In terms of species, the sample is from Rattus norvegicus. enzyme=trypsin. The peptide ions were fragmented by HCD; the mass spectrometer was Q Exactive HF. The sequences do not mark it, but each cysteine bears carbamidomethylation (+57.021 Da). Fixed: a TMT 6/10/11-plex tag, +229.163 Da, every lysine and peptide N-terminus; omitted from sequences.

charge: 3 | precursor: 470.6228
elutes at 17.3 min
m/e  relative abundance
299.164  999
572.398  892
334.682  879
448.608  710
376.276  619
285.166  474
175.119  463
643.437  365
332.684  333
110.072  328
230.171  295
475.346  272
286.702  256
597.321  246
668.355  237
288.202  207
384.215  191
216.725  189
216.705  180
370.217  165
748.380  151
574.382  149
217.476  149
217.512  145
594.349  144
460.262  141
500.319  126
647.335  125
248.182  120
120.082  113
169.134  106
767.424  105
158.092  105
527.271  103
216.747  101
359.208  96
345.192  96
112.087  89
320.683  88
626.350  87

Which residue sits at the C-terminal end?
K, lysine.

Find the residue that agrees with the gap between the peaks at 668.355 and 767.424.
Peak-to-peak difference 99.069; matches valine (V), residue mass 99.068.

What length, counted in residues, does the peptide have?
A total of 9 residues.

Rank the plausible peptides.
ETHAVAPVK, 0.99

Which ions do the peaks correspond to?
110.072: H immonium
230.171: tag ion
286.702: y3²⁺
299.164: b3²⁺
334.682: b4²⁺
359.208: b1
376.276: y1
384.215: b5²⁺
460.262: b2
475.346: y2
572.398: y3
597.321: b3
643.437: y4
668.355: b4
767.424: b5

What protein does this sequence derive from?
Hexokinase-2 (Hk2, P27881), residues 502 to 510.

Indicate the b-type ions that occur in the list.
b1, b2, b3, b4 and b5.

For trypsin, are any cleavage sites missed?
Missed cleavages: none.